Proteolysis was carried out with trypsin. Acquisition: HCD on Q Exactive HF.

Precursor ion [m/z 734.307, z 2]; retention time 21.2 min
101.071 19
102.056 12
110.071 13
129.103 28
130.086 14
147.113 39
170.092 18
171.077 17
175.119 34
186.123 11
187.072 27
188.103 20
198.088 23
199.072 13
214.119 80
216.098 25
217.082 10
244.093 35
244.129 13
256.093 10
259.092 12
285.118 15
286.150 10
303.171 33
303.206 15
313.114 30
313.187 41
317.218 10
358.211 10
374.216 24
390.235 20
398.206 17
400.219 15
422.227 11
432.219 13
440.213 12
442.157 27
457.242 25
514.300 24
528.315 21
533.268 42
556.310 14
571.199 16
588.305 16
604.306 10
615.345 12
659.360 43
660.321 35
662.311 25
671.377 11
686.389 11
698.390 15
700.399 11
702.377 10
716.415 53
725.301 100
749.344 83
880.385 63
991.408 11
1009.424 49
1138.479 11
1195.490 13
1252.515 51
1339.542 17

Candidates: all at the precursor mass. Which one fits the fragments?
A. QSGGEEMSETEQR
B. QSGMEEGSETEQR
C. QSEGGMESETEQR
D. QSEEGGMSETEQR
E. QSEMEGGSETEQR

Pick A, QSGGEEMSETEQR. Compare the matched b and y ions: 12 for A, 9 for B, 9 for C, 9 for D and 8 for E.

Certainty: 99%
Explained peaks: y(1) (175.119) | y(3) (432.219) | y(4) (533.268) | y(5) (662.311) | y(6) (749.344) | y(7) (880.385) | y(8) (1009.424) | y(9) (1138.479) | y(10) (1195.490) | y(11) (1252.515) | y(12) (1339.542) | b(2) (216.098) | y(2)-17 (286.150) | y(8)-18 (991.408) | b(2)-18 (198.088) | b(2)-17 (199.072) | b(3)-17 (256.093) | b(4)-17 (313.114) | b(5)-17 (442.157) | b(6)-17 (571.199) | a(1) (101.071) | a(2) (188.103) | prec-18^2+ (725.301) | internal-GE (187.072) | internal-SE (217.082) | internal-GGE (244.093) | internal-EE (259.092) | imm(E) (102.056)